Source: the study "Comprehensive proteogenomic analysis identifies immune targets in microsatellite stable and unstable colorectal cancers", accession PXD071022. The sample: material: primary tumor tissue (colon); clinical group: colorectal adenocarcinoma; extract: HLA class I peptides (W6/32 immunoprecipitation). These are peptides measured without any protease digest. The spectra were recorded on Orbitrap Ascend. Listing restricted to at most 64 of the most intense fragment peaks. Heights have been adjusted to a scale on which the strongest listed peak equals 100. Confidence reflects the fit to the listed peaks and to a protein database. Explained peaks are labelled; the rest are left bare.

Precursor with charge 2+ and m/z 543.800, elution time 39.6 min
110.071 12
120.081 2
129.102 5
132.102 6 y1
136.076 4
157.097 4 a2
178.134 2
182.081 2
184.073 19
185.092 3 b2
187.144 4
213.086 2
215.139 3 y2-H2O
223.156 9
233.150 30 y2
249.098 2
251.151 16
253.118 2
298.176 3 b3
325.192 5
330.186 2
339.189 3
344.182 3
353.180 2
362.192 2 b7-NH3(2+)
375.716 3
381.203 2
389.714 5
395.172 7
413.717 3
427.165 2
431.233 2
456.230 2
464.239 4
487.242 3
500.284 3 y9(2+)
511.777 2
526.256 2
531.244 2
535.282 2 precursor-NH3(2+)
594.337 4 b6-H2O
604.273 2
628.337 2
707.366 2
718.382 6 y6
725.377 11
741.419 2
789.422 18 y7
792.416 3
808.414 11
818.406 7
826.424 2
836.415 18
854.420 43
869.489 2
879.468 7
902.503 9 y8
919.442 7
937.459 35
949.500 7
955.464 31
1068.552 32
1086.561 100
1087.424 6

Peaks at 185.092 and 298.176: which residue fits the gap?
Gap 113.084: leucine or isoleucine (L/I), residue mass 113.084.

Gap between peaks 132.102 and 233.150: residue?
Gap: 101.048 | Match: threonine (T) | Residue mass: 101.048

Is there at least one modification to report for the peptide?
No.

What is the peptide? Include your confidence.
SPLASRQNTL (prob. 0.99)
Looks chimeric with: HLKNTMETI (2+, m/z 543.78): b2 (251.15), b6 (725.38), y7 (836.42), b7 (854.42), y8 (949.50), b8 (955.46)